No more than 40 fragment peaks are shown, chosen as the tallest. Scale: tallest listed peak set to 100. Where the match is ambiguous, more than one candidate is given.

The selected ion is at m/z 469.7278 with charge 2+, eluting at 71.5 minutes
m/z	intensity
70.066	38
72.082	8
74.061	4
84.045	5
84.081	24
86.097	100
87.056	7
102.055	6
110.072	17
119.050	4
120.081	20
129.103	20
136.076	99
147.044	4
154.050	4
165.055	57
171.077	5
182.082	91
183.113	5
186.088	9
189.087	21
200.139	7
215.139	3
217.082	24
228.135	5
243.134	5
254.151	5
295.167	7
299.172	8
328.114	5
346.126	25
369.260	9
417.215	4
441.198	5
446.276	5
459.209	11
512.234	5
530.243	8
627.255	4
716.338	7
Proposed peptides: {"SEELANLY": "almost certain, 99%"}
Modified residues: none; Chemical formula: C41H63N9O16; Calculated monoisotopic mass: 937.4393 Da; Explained intensity: 65%; Backbone bonds with an ion: 6 of 7; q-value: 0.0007; Protein: Protein bicaudal D homolog 2 (BICD2, Q8TD16); Protein positions: 531-538; Taxon: Homo sapiens; Neutral mass: 937.441 Da; Residues the ladder does not order: S1-E2
Annotation:
182.082	y1
295.167	y2
217.082	b2
346.126	b3
459.209	b4
530.243	b5
328.114	b3-H2O
441.198	b4-H2O
512.234	b5-H2O
189.087	a2
186.088	AN internal
200.139	NL-CO internal
215.139	EL-CO internal
228.135	NL internal
243.134	EL internal
299.172	LAN internal
84.045	Imm-E-H2O
86.097	Imm-L/I
87.056	Imm-N
102.055	Imm-E
136.076	Imm-Y

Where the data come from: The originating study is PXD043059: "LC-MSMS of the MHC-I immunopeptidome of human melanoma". Material from Homo sapiens was analysed. Sample details: extract: MHC class I immunoprecipitated peptides. The workflow contained no protease digestion step. Acquisition instrument: orbitrap.